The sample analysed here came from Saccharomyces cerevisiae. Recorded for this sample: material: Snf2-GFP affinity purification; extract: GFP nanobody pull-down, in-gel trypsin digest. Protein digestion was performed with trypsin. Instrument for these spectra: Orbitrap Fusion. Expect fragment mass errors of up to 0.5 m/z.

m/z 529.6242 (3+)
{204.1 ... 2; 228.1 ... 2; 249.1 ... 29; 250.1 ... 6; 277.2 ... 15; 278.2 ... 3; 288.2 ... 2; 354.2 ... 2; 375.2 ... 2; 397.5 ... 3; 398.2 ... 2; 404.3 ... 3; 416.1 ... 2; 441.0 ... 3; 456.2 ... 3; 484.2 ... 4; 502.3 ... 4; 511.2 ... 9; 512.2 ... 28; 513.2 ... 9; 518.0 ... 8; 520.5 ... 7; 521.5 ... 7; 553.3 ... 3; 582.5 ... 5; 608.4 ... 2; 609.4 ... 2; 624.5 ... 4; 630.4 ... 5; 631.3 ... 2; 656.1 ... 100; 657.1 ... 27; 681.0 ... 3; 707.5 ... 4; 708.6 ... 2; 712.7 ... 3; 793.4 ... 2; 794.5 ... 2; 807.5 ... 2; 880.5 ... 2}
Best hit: KPTRHSSSLSSK(cam)SK 0.25; alternatively KPTRHSSSLSSKSK(cam) 0.05
Measured neutral mass: 1585.851 Da
Fragment annotation under the best match: 707.5 is b6, 441.0 is y8++, 794.5 is b7, 708.6 is b6 13C, 880.5 is y8, 793.4 is y7